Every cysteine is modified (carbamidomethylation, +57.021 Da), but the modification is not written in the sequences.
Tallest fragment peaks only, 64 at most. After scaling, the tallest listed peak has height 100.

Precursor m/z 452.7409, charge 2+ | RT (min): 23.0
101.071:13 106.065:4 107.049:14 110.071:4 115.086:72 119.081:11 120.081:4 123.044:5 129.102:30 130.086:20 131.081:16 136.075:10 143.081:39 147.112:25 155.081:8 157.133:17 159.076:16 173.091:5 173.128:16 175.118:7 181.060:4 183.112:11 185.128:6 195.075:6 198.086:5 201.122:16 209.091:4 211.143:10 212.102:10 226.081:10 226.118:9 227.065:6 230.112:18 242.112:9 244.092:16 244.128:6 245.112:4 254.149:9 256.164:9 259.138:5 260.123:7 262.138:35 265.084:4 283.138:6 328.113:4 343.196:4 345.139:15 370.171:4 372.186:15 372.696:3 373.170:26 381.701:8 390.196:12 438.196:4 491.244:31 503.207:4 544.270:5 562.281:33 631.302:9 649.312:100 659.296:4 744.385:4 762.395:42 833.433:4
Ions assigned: y6 649.312, a2 115.086, y7 762.395, b2 143.081, y2 262.138, y5 562.281, y4 491.244, y1-H2O 129.102, y3-NH3 373.170, y1 147.112, y1-NH3 130.086, TQ internal 230.112, AL-CO internal 157.133, LS-CO internal 173.128, SA-CO internal 131.081, LS internal 201.122, SA internal 159.076, QD internal 244.092, y3-H2O 372.186, TQD internal 345.139, imm(Q) 101.071, y3 390.196, LS-H2O internal 183.112, TQ-H2O internal 212.102, b3 256.164, SAT-H2O internal 242.112, y6-H2O 631.302, y7²⁺ 381.701, AT-H2O internal 155.081, SAT internal 260.123, AL internal 185.128, y2-H2O 244.128, y5-H2O 544.270, AT internal 173.091, y7-H2O 744.385, y8 833.433, b4 343.196, y2-NH3 245.112, y7-H2O²⁺ 372.696
Sequences that fit: {"AALSATQDK": "99%"}
Modifications: none; Molecular formula: C37H65N11O15; Calculated monoisotopic mass: 903.4662 Da; Precursor mass error: +1.2 ppm; Backbone bonds with an ion: 8 of 8; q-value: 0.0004; Observed mass: 903.467 Da; Residues the ladder does not order: none

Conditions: organism=Brugia malayi. The peptides result from digestion with trypsin. Instrument: Q Exactive; fragmentation: HCD.